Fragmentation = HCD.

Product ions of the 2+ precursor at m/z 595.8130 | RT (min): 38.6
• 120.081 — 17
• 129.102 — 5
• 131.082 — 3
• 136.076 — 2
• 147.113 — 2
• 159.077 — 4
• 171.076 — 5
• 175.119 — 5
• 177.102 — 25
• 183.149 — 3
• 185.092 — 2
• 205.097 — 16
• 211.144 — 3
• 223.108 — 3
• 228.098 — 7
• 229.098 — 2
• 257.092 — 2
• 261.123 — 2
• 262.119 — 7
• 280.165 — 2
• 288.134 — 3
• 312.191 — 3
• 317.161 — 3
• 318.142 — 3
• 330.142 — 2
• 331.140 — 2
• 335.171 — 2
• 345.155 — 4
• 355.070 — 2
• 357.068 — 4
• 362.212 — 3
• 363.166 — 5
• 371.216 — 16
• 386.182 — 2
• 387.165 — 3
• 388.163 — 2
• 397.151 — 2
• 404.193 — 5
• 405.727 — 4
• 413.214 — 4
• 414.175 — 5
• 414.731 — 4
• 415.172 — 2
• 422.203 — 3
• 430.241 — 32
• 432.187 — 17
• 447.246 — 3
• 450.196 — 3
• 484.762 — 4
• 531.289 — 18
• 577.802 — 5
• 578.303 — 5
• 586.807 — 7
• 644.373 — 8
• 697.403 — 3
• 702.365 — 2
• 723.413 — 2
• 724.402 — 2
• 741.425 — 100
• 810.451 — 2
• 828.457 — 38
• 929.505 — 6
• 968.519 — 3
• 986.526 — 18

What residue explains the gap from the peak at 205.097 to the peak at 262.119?
The step is 57.022; glycine (G) has residue mass 57.021 and matches it.

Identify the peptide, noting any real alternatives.
* GFGTSPLTPSAR (prob. 0.99)

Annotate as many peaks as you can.
F immonium	120.081
int(GT-CO)	131.082
int(GT)	159.077
y1	175.119
a2	177.102
int(PL-CO)	183.149
int(SP)	185.092
b2	205.097
int(PL)	211.144
b3	262.119
int(PLT)	312.191
a4	335.171
b4-H2O	345.155
y7-H2O++	362.212
b4	363.166
y7++	371.216
y8-H2O++	405.727
y4-NH3	413.214
y8++	414.731
a5	422.203
y4	430.241
b5-H2O	432.187
b5	450.196
y10-H2O++	484.762
y5	531.289
parent-H2O++	586.807
y6	644.373
y7-H2O	723.413
y7-NH3	724.402
y7	741.425
y8-H2O	810.451
y8	828.457
y9	929.505
y10-H2O	968.519
y10	986.526

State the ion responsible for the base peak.
Peak m/z 741.425 -> y7: the last 7 residues (PLTPSAR), charge 1+.

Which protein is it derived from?
Nuclear distribution protein nudE-like 1 (NDEL1, Q9GZM8), residues 238 to 249.

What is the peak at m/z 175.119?
m/z 175.119 represents y1, namely the last residue (R), charge 1+.